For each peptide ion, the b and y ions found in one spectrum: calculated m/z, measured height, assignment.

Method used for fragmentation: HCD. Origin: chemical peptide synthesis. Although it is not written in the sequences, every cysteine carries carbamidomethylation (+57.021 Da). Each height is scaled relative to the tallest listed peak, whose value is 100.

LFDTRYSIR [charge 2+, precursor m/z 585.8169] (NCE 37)
175.119 = 30 "y1"
261.160 = 4 "b2"
288.203 = 2 "y2"
347.703 = 2 "y5^2"
375.235 = 4 "y3"
398.227 = 100 "y6^2"
442.219 = 1 "b7^2"
455.741 = 5 "y7^2"
477.234 = 1 "b4"
529.275 = 3 "y8^2"
538.298 = 13 "y4"
633.336 = 2 "b5"
795.447 = 1 "y6"
796.399 = 1 "b6"
883.431 = 6 "b7"
910.474 = 1 "y7"
996.515 = 3 "b8"

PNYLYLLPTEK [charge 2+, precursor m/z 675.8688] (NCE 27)
147.113 = 6 "y1"
212.103 = 80 "b2"
276.155 = 5 "y2"
375.166 = 76 "b3"
377.203 = 4 "y3"
474.256 = 100 "y4"
488.250 = 29 "b4"
570.321 = 1 "y9^2"
587.340 = 38 "y5"
651.314 = 16 "b5"
700.424 = 41 "y6"
764.398 = 18 "b6"
863.487 = 90 "y7"
877.482 = 11 "b7"
974.535 = 1 "b8"
976.571 = 43 "y8"
1075.582 = 1 "b9"
1139.635 = 43 "y9"
1204.625 = 1 "b10"
1253.678 = 19 "y10"

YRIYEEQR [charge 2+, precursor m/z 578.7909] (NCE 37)
175.119 = 56 "y1"
303.178 = 100 "y2"
320.172 = 34 "b2"
363.184 = 2 "b5^2"
427.706 = 1 "b6^2"
432.220 = 25 "y3"
433.256 = 8 "b3"
497.259 = 10 "y7^2"
561.263 = 23 "y4"
596.319 = 19 "b4"
724.326 = 63 "y5"
725.362 = 60 "b5"
837.410 = 83 "y6"
854.404 = 66 "b6"
982.463 = 16 "b7"

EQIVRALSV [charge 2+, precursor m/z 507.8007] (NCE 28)
118.086 = 23 "y1"
205.118 = 72 "y2"
258.108 = 32 "b2"
313.685 = 1 "b5^2"
318.202 = 1 "y3"
349.203 = 3 "b6^2"
371.193 = 5 "b3"
379.250 = 3 "y7^2"
389.239 = 1 "y4"
405.745 = 1 "b7^2"
443.279 = 1 "y8^2"
449.261 = 1 "b8^2"
470.261 = 1 "b4"
545.341 = 48 "y5"
644.409 = 69 "y6"
697.399 = 8 "b6"
757.493 = 100 "y7"
810.483 = 22 "b7"
885.552 = 2 "y8"
897.515 = 8 "b8"

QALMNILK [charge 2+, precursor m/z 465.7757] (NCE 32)
147.113 = 76 "y1"
200.103 = 13 "b2"
260.197 = 62 "y2"
309.686 = 2 "y5^2"
313.187 = 9 "b3"
366.228 = 7 "y6^2"
373.281 = 16 "y3"
487.324 = 69 "y4"
558.270 = 2 "b5"
618.364 = 100 "y5"
671.354 = 2 "b6"
731.448 = 57 "y6"
784.439 = 3 "b7"
802.486 = 15 "y7"

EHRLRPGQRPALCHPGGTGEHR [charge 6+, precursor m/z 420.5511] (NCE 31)
156.593 = 14 "y2^2"
175.119 = 21 "y1"
212.109 = 8 "b3^2"
249.625 = 6 "y4^2"
270.800 = 100 "y8^3"
300.148 = 9 "y5^2"
312.178 = 33 "y2"
328.659 = 11 "y6^2"
346.701 = 7 "b5^2"
357.170 = 34 "y7^2"
377.548 = 4 "b9^3"
405.696 = 33 "y8^2"
441.220 = 9 "y3"
471.272 = 8 "b12^3"
498.242 = 21 "y4"
524.616 = 30 "b13^3"
570.302 = 42 "b14^3"
599.290 = 5 "y5"
656.311 = 11 "y6"
713.333 = 27 "y7"
786.420 = 6 "b13^2"

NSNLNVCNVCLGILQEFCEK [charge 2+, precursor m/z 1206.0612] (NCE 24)
147.113 = 9 "y1"
202.082 = 20 "b2"
316.125 = 30 "b3"
429.209 = 27 "b4"
436.186 = 29 "y3"
543.252 = 30 "b5"
642.321 = 68 "b6"
712.297 = 35 "y5"
840.356 = 63 "y6"
953.440 = 100 "y7"
1015.463 = 20 "b9"
1105.524 = 21 "y18^2"
1123.545 = 70 "y9"
1236.629 = 33 "y10"
1396.660 = 95 "y11"
1458.683 = 20 "b13"
1609.771 = 33 "y13"
1769.802 = 42 "y14"